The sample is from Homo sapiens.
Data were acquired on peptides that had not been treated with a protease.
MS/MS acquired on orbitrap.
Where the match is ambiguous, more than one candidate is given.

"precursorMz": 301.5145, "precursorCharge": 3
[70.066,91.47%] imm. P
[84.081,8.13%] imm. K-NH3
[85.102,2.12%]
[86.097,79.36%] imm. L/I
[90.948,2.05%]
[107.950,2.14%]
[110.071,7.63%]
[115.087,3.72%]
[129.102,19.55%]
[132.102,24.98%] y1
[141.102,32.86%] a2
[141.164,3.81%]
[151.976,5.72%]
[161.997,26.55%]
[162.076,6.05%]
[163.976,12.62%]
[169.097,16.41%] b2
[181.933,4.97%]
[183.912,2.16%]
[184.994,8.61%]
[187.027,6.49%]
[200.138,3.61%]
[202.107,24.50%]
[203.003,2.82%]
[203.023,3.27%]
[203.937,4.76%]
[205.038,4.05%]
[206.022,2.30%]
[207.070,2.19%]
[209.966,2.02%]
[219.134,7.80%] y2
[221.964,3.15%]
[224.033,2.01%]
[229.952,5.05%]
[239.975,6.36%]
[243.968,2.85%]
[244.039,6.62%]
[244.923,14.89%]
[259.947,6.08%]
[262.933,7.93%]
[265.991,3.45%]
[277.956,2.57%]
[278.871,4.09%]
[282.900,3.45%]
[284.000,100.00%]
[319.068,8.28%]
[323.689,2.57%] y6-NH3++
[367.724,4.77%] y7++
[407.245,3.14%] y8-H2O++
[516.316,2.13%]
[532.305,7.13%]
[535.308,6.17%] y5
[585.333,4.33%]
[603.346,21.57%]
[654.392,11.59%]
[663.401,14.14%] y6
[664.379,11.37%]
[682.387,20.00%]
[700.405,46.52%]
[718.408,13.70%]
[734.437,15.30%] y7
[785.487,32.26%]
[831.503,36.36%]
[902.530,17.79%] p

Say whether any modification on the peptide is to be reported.
No, none.

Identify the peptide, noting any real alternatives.
APAKKSTSL (confidence 0.99)

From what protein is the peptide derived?
Striatin (STRN, O43815), residues 496 to 504.

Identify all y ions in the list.
y1, y2, y5, y6 and y7.

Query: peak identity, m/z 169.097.
m/z 169.097 = b2; the first 2 residues (AP), charge 1+.